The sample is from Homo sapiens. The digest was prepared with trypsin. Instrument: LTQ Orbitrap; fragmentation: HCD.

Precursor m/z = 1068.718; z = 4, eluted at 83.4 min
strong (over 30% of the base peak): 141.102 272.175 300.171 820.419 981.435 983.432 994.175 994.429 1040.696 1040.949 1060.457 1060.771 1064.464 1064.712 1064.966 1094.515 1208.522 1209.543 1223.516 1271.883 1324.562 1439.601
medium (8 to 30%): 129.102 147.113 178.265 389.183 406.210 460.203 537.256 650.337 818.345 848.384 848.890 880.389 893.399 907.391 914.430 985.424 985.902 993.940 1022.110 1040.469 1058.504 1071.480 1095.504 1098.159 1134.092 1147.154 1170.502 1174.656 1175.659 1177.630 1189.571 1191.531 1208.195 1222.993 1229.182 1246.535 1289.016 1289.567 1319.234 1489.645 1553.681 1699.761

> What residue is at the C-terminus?
Lysine, i.e. K.

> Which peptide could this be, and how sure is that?
IWC[Carbamidomethyl]KDDQNPHSSNIC[Carbamidomethyl]NISC[Carbamidomethyl]DKFLDDDLTDDIMC[Carbamidomethyl]VK (0.99)

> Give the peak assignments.
129.10 = y(1)-18 | 147.11 = y(1) | 272.18 = a(2) | 300.17 = b(2) | 389.18 = y(3)-17 | 406.21 = y(3) | 460.20 = b(3) | 537.26 = y(4) | 650.34 = y(5) | 818.35 = b(6) | 848.38 = b(14)^2 | 848.89 = b(14)^2 M+1 | 880.39 = y(7) | 907.39 = b(22)^3 | 914.43 = y(15)^2 | 981.44 = y(8) | 983.43 = b(24)^3 | 985.42 = b(16)^2 | 1060.46 = b(8) | 1064.46 = precursor-17^4 | 1064.71 = precursor-17^4 M+1 | 1064.97 = precursor-17^4 M+2 | 1071.48 = y(27)^3 | 1094.52 = y(9) | 1191.53 = y(10)-18 | 1208.20 = b(30)^3 | 1208.52 = b(30)^3 M+1 | 1209.54 = y(10) | 1222.99 = b(20)^2 | 1289.57 = b(32)^3 | 1324.56 = y(11) | 1439.60 = y(12) | 1489.65 = y(25)^2 | 1699.76 = y(14)

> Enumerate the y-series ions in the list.
y1, y3, y4, y5, y7, y8, y9, y10, y11, y12, y14, y15, y25 and y27.

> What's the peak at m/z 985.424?
m/z 985.424 is identified as b(16)^2, representing the first 16 residues (IWCKDDQNPHSSNICN), charge 2+.